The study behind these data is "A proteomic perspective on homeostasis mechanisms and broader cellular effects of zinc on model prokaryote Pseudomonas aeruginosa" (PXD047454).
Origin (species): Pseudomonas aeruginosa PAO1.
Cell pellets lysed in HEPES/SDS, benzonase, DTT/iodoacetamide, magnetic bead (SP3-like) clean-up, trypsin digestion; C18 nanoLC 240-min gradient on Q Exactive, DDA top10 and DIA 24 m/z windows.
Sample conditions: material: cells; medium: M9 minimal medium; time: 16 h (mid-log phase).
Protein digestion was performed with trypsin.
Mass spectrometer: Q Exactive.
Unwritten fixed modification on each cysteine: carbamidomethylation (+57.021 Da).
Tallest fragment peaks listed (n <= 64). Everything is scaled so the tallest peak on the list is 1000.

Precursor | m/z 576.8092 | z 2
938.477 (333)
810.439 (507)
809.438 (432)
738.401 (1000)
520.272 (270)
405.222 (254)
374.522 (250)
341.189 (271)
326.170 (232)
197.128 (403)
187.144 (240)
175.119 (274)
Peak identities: 175.119 = y1; 738.401 = y7; 809.438 = y8; 405.222 = y8++; 938.477 = y9; 520.272 = y10++; 197.128 = b2-H2O; 326.170 = b3-H2O; 187.144 = a2
Rank 1: LTEAGHNLAAR (confidence 0.99)
Theoretical neutral mass: 1151.6047 Da
From protein: Molybdenum cofactor biosynthesis protein B (moaB2, Q9HZH7)
Position in protein: 38-48
Order not fixed by the main ion series: G5-A10